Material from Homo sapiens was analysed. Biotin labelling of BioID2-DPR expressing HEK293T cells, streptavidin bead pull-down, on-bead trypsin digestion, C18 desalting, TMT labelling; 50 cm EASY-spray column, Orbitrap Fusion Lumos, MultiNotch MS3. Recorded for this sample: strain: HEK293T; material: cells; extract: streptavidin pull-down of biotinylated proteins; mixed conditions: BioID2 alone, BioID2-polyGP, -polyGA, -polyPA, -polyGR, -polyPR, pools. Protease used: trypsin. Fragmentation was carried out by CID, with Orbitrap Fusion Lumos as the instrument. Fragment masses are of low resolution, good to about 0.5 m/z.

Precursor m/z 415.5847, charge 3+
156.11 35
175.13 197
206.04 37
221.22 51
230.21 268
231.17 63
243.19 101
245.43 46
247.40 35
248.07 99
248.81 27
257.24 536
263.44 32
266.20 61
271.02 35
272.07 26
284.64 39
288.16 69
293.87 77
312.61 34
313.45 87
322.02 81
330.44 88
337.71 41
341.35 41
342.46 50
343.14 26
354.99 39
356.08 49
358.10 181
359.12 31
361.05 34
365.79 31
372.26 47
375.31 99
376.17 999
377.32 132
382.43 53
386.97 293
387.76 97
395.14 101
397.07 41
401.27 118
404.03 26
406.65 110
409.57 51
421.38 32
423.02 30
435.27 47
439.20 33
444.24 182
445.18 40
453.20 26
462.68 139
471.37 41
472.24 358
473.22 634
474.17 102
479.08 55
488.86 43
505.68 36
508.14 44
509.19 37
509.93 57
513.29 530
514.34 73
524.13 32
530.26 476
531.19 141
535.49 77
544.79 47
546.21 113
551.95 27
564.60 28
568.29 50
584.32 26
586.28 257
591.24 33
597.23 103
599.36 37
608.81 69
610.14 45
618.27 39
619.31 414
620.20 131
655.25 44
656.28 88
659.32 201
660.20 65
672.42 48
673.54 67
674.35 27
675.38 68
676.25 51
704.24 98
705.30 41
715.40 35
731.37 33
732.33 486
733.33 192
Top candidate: DK[+229.1629]LEEILR (90%)
Chemical formula: C52[13C]4H98N13[15N]O17
Calculated mass: 1243.7339 Da
Mass error: -1.3 ppm
Cleavages seen: 6 of 7
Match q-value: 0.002
Order not fixed by the main ion series: D1-K2
What each peak is:
175.13,y1
288.16,y2
401.27,y3
530.26,y4
659.32,y5
330.44,y5(2+)
386.97,y6(2+)
473.22,b2
586.28,b3
715.40,b4
358.10,b4(2+)
474.17,b2 M+1
531.19,y4 M+1
660.20,y5 M+1